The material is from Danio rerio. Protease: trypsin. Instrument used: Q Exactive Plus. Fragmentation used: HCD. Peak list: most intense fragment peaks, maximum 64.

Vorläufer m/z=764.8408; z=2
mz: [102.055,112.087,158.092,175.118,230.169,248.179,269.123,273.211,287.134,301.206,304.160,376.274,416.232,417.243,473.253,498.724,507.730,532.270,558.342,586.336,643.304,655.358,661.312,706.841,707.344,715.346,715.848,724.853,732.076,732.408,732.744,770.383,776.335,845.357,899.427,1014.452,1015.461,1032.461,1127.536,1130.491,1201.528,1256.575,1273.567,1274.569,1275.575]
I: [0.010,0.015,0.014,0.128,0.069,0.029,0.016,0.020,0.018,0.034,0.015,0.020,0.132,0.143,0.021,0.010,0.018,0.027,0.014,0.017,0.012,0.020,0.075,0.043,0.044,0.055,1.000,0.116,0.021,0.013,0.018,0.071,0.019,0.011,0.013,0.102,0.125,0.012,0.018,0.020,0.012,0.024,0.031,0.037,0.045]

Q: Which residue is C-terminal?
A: It is arginine (R).

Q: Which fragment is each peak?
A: immonium E = 102.055; immonium R-17 = 112.087; y1-17 = 158.092; y1 = 175.118; whole tag = 230.169; a1 = 273.211; y2-17 = 287.134; b1 = 301.206; y2 = 304.160; b2 = 416.232; y3 = 417.243; b3 = 473.253; y4 = 532.270; a4 = 558.342; b4 = 586.336; y5-18 = 643.304; b5-98 = 655.358; y5 = 661.312; prec-98^2+ = 715.848; b6-98 = 770.383; y6 = 776.335; y7-98 = 845.357; b7-98 = 899.427; b8-98 = 1014.452; y9-98 = 1015.461; b9-98 = 1127.536; y10-98 = 1130.491; b10-98 = 1256.575

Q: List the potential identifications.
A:
  (+229.16)-ADGIS(+79.97)DEDIER (confidence 99%)

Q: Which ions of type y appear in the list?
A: y1, y2, y3, y4, y5 and y6.

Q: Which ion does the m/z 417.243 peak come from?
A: You are looking at y3 at m/z 417.243, which corresponds to the last 3 residues (IER), charge 1+.